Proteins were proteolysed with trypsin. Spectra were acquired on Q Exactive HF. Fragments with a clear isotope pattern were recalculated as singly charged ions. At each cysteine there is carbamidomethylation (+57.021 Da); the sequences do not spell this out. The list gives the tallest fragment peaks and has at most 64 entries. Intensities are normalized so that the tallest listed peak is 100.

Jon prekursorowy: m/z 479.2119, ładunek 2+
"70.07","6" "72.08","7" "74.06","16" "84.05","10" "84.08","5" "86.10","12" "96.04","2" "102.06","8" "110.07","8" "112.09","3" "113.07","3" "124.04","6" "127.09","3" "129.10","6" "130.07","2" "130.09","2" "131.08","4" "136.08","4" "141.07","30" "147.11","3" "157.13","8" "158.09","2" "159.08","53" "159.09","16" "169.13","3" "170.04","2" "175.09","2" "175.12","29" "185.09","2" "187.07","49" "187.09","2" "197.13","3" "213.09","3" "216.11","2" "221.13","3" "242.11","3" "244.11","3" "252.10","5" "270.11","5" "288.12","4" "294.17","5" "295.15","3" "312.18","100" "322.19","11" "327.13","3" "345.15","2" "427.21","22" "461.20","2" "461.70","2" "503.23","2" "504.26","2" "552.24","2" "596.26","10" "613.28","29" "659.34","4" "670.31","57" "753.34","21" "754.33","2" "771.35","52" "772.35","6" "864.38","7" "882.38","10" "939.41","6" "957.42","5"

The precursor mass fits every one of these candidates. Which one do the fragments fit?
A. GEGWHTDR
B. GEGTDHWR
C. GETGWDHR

(C)
Count the b and y ions that match: 3 for A, 4 for B and 8 for C.

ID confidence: 99%
Annotated peaks: 175.12 = y(1) | 312.18 = y(2) | 427.21 = y(3) | 613.28 = y(4) | 670.31 = y(5) | 771.35 = y(6) | 187.07 = b(2) | 288.12 = b(3) | 158.09 = y(1)-NH3 | 294.17 = y(2)-H2O | 295.15 = y(2)-NH3 | 596.26 = y(4)-NH3 | 753.34 = y(6)-H2O | 754.33 = y(6)-NH3 | 882.38 = y(7)-H2O | 270.11 = b(3)-H2O | 327.13 = b(4)-H2O | 159.08 = a(2) | 957.42 = prec | 216.11 = int GW-CO | 244.11 = int GW | 74.06 = imm. T | 84.05 = imm. E-H2O | 102.06 = imm. E | 110.07 = imm. H | 112.09 = imm. R-NH3 | 159.09 = imm. W